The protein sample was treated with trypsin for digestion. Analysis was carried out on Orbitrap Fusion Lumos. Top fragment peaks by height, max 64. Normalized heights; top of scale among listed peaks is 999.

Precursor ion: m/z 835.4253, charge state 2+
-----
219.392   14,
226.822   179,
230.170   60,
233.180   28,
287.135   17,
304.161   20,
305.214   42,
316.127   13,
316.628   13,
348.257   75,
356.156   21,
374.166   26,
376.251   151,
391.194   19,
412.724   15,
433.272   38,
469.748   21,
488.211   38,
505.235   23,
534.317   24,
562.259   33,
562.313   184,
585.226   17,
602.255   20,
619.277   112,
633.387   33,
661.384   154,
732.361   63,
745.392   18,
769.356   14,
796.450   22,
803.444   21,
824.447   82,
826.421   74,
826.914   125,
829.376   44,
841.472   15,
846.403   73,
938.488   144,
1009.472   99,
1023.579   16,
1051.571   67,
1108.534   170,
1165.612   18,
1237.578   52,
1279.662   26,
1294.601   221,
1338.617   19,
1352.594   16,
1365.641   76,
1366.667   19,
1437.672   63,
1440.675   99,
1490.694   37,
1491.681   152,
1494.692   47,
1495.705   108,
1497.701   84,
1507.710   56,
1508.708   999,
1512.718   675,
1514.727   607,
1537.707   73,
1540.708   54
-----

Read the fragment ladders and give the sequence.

Precursor at m/z 835.4253 and 2+, hence neutral mass 1668.836 Da.

Start at 19.018 (water plus a proton) and follow the y series from the C-terminus:
y2 304.161: +285.143 = maybe E + R, or V + W; order not shown
y3 391.194: +87.033 = S
y4 505.235: +114.041 = N
y5 562.259: +57.024 = G
y6 619.277: +57.018 = G
y7 732.361: +113.084 = L/I
y8 846.403: +114.042 = N
y9 1009.472: +163.069 = Y
y10 1108.534: +99.062 = V
y11 1237.578: +129.044 = E
y12 1294.601: +57.023 = G
From the last y ion to the whole peptide (MH+): 375.24 = A with the terminal +304.21

Beginning at a proton (1.007), read the b ions from the N-terminus:
b1 376.251: +375.244 = A with the terminal +304.21
b2 433.272: +57.021 = G
b3 562.313: +129.041 = E
b4 661.384: +99.071 = V
b5 824.447: +163.063 = Y
b6 938.488: +114.041 = N
b7 1051.571: +113.083 = L/I
b 1165.612: +114.041 = tentatively N, or G + G
b 1279.662: +114.050 = N
Last b ion to whole peptide (MH+, less water): 372.17 = tentatively W + W

Combined: (tmtpro)-AGEVYNLGGNS[285.143]. These steps give only the mass of each gap. L stands for leucine or isoleucine, which have the same mass.

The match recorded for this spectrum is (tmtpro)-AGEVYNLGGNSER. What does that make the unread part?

- ER: calculated 285.144, observed 285.143
Total: 1668.839 Da calculated, 1668.836 Da from the precursor.

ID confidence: 99%
Fragment ions:
y2-17: 287.135
y2: 304.161
whole tag: 305.214
int(GGNS): 316.127
a1: 348.257
y3-17: 374.166
b1: 376.251
y3: 391.194
b2: 433.272
y4-17: 488.211
y4: 505.235
a3: 534.317
y5: 562.259
b3: 562.313
y6-17: 602.255
y6: 619.277
a4: 633.387
b4: 661.384
y7: 732.361
a5: 796.450
b5: 824.447
p-18^2+: 826.421
p-17^2+: 826.914
y8-17: 829.376
y8: 846.403
b6: 938.488
y9: 1009.472
a7: 1023.579
b7: 1051.571
y10: 1108.534
b9: 1165.612
y11: 1237.578
b10: 1279.662
y12: 1294.601